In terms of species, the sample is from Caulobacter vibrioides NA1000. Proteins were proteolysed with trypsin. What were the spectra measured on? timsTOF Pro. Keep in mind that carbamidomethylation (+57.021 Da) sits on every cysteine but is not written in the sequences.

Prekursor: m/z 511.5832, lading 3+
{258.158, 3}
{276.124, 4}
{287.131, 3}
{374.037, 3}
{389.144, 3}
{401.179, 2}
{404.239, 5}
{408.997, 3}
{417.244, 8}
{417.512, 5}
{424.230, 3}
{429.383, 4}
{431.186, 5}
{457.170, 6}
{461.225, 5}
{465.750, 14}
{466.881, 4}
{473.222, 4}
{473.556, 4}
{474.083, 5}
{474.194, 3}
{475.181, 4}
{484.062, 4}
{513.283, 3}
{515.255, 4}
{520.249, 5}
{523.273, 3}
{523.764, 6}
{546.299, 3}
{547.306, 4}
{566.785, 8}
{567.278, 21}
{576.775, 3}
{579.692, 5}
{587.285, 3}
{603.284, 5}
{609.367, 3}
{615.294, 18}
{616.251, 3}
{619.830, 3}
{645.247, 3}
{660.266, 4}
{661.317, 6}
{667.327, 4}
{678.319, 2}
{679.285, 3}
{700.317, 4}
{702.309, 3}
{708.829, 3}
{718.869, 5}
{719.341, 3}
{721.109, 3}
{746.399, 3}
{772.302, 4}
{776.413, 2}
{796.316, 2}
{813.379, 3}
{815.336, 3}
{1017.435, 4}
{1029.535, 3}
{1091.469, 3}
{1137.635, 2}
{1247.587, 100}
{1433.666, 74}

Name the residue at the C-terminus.
R, that is, arginine.

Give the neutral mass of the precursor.
1531.728 Da [(m/z − 1.00728) × 3].

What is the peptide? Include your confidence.
VWDSDRIDEIER
Estimated probability: 0.99
Alternatives: none in contention

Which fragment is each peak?
417.244 = y_3, 661.317 = y_5, 465.750 = y_7²⁺, 523.273 = y_8²⁺, 566.785 = y_9²⁺, 1247.587 = y_10, 1433.666 = y_11, 401.179 = b_3, 615.294 = b_10²⁺, 287.131 = y_2-NH3, 708.829 = y_11-NH3²⁺, 258.158 = a_2, 389.144 = int WDS, 474.194 = int DSDR

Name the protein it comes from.
Adenylosuccinate lyase (CCNA_02572, A0A0H3CCG5), residues 56 to 67.